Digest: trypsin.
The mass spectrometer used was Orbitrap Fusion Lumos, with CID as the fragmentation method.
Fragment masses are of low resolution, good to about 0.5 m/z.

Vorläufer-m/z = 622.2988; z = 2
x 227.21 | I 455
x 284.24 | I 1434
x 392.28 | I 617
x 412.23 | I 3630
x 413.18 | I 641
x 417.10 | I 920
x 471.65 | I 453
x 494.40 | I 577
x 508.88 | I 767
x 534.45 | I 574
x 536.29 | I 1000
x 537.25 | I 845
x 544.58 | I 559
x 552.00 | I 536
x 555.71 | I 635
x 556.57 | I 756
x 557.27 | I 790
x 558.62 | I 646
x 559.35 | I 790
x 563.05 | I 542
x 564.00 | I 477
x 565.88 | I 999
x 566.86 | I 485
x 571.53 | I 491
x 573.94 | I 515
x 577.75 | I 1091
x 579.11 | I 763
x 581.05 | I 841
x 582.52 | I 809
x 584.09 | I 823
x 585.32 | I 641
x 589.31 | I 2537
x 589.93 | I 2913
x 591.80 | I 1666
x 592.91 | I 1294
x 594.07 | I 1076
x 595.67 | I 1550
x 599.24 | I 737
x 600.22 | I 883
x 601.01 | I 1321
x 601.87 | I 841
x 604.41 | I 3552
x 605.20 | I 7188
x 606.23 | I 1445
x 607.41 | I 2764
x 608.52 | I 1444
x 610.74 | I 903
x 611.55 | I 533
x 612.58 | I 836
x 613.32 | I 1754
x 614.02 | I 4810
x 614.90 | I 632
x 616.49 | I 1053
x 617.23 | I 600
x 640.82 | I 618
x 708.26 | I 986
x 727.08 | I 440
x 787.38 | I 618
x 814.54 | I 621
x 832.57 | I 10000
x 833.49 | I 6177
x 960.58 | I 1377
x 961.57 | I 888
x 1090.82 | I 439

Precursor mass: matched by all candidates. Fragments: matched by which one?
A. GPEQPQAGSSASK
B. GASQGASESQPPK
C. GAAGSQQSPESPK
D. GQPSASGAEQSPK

A, that is, GPEQPQAGSSASK.

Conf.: 0.98
Identified fragments: 832.57 (y9), 833.49 (y9 iso1), 412.23 (b4), 607.41 (y7), 589.31 (y7-H2O), 613.32 (precursor-H2O++), 608.52 (y7 iso1), 284.24 (b3), 960.58 (y10), 536.29 (y6), 417.10 (y9++), 961.57 (y10 iso1), 413.18 (b4 iso1), 814.54 (y9-H2O), 392.28 (y4)